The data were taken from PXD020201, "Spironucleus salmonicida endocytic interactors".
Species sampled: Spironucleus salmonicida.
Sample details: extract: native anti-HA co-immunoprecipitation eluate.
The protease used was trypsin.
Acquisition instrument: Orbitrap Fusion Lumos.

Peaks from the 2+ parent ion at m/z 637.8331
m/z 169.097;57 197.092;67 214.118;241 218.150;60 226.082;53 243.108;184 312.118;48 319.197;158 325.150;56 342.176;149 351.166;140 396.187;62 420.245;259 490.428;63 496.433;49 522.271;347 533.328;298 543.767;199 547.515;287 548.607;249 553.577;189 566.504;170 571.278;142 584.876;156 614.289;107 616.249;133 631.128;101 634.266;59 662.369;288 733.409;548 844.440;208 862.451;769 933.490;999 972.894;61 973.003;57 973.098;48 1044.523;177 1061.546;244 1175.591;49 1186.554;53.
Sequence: VNQAEAELTTAK [99%]
Formula: C53H91N15O21
Matched intensity: 68%
Fragment annotation:
218.150  y2
319.197  y3
420.245  y4
533.328  y5
662.369  y6
733.409  y7
862.451  y8
933.490  y9
1061.546  y10
1175.591  y11
214.118  b2
342.176  b3
844.440  y8-H2O
1044.523  y10-NH3
522.271  y10-H2O 2+
197.092  b2-NH3
325.150  b3-NH3
396.187  b4-NH3
243.108  int(NQ)